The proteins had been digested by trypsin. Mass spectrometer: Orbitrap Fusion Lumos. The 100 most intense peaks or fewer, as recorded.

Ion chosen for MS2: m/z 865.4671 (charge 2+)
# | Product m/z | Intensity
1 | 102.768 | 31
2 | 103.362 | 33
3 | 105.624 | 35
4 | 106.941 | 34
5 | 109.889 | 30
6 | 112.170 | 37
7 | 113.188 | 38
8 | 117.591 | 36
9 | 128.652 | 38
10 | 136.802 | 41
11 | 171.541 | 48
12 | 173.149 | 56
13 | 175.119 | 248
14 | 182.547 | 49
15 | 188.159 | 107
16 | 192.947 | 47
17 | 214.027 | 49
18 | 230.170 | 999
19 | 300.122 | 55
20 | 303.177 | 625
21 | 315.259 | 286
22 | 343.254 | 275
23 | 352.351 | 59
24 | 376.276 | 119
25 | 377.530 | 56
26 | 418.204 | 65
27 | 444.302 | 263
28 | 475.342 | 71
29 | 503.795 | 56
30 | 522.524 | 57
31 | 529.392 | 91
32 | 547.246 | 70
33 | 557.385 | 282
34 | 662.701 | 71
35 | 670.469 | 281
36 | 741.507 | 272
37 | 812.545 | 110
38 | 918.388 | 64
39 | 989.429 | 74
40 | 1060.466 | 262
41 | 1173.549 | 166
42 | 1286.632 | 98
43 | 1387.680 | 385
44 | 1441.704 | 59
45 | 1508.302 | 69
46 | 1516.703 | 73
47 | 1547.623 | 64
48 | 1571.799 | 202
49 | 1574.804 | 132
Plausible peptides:
#1 (tmt)-ITLIAAQNEEDGAR (0.99)
Modified residues: a TMT 6/10/11-plex tag on the N-terminus; Error: -0.7 ppm; Share of listed intensity explained: 73%; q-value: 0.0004; Precursor neutral mass: 1728.920 Da; Residues whose order the peaks leave open: Q7-E9, G12-A13
Peak labels: [(175.119, "y(1)"), (230.170, "whole tag"), (303.177, "y(3)"), (315.259, "a(1)"), (343.254, "b(1)"), (418.204, "y(4)"), (444.302, "b(2)"), (529.392, "a(3)"), (547.246, "y(5)"), (557.385, "b(3)"), (670.469, "b(4)"), (741.507, "b(5)"), (812.545, "b(6)"), (918.388, "y(8)"), (989.429, "y(9)"), (1060.466, "y(10)"), (1173.549, "y(11)"), (1286.632, "y(12)"), (1387.680, "y(13)")]